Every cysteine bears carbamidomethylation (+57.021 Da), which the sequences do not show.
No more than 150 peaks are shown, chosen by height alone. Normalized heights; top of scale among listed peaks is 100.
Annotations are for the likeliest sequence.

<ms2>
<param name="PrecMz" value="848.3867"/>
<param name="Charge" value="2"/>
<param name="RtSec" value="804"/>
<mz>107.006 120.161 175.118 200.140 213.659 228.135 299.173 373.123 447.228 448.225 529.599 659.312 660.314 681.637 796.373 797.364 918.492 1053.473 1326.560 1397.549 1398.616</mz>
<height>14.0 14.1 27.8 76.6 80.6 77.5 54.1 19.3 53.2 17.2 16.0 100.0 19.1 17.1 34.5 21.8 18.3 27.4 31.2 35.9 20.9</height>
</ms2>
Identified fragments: 175.118: y1; 447.228: y4; 659.312: y6; 796.373: y7; 1053.473: y9; 1326.560: y12; 228.135: b2; 299.173: b3; 200.140: a2; 660.314: y6+i
What it could be:
1) NLAAGTDEQHPDSQGR (confidence 99%)
Chemical formula: C67H106N24O28; Share of listed intensity explained: 65%; Bonds covered: 8 of 15; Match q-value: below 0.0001; Precursor neutral mass: 1694.759 Da; Residues the ladder does not order: N1-L2, G5-D7, E8-Q9, P11-D12, S13-G15

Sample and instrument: Source species: Mycobacterium tuberculosis. Cells grown statically in Middlebrook 7H9 with OADC, bead-beating lysis, SDS/DTT, 1D SDS-PAGE, in-gel trypsin digestion (fractionated or total load), C18 cleanup; nano-LC C18 with Q Exactive HF, data-dependent top-25 HCD. Recorded for this sample: material: cells; medium: Middlebrook 7H9 with OADC; extract: whole-cell lysate, in-gel trypsin digest. Digested with trypsin.